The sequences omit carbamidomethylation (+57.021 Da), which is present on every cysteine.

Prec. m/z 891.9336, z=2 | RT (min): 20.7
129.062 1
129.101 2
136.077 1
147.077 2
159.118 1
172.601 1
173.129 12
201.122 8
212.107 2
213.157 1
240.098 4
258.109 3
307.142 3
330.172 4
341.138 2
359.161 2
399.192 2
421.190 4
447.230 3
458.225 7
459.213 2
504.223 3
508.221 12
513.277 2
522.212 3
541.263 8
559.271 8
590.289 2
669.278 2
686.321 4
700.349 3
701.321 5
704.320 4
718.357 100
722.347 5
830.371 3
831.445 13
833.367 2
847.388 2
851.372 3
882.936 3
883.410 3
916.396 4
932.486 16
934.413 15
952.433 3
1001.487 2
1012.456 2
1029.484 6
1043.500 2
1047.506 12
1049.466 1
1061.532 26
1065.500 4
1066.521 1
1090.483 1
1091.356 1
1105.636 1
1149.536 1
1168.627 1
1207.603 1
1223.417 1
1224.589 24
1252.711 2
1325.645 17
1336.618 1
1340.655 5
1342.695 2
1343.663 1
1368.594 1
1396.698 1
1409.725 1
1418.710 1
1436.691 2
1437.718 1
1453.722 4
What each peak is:
immonium Y 136.077
a2 173.129
b2 201.122
EQ-H2O internal 240.098
EQ internal 258.109
y2 307.142
b3 330.172
y3 421.190
b4 458.225
y4 508.221
b5-H2O 541.263
b5 559.271
y6-H2O 700.349
y6-NH3 701.321
b6-H2O 704.320
y6 718.357
b6 722.347
y7 831.445
b7-H2O 833.367
b7 851.372
parent-H2O++ 882.936
parent-NH3++ 883.410
y8 932.486
b8-H2O 934.413
b8 952.433
y9-H2O 1043.500
b9-H2O 1047.506
y9 1061.532
b9 1065.500
y10 1224.589
y11 1325.645
y12-NH3 1436.691
y12 1453.722
Likeliest peptide: SLEQTYETIPISNCK
ID confidence: 99%
Mods: only the fixed ones
Elemental formula: C76H123N19O28S
Calculated monoisotopic mass: 1781.8506 Da
Bonds covered: 11 of 14
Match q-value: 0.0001

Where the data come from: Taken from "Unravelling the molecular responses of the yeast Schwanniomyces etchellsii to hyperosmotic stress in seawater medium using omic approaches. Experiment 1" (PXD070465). Recorded for this sample: organism: Schwanniomyces etchellsii; strain: CECT 11406; material: yeast cells. Digestion protease: trypsin. The peptides were measured on TripleTOF 6600+.